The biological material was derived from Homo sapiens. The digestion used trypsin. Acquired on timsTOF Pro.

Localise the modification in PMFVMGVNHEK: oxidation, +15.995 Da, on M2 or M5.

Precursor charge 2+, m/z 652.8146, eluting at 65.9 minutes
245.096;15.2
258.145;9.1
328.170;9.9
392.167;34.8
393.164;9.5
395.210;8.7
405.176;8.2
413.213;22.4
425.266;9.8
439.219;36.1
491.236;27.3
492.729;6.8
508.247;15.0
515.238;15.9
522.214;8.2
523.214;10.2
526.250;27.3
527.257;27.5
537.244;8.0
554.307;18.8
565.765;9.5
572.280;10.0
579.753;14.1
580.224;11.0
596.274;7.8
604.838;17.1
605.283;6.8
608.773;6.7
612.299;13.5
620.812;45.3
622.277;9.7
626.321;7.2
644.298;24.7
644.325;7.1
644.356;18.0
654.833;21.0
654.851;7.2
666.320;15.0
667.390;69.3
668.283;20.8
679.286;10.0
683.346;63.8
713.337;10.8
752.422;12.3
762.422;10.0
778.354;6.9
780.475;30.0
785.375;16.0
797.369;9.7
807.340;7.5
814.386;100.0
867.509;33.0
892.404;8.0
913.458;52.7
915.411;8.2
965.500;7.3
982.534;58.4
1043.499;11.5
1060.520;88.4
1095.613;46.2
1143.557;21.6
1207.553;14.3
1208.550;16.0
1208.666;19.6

The fragment evidence, y7 at 814.386, y8 at 913.458 and y9 at 1060.520, agrees with M2 but not with M5. The modification is placed on M2, which gives PM[+15.9949]FVMGVNHEK.

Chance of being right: 95%
Ions assigned: 413.213 is y3, 527.257 is y4, 626.321 is y5, 683.346 is y6, 814.386 is y7, 913.458 is y8, 1060.520 is y9, 1207.553 is y10, 245.096 is b2, 392.167 is b3, 491.236 is b4, 622.277 is b5, 679.286 is b6, 778.354 is b7, 892.404 is b8, 515.238 is b9++, 579.753 is b10++, 258.145 is y2-H2O, 395.210 is y3-H2O, 666.320 is y6-NH3, 797.369 is y7-NH3, 1043.499 is y9-NH3, 1143.557 is y10-CH4SO, 620.812 is precursor-CH4SO++, 644.298 is precursor-NH3++, 1208.550 is y10 iso1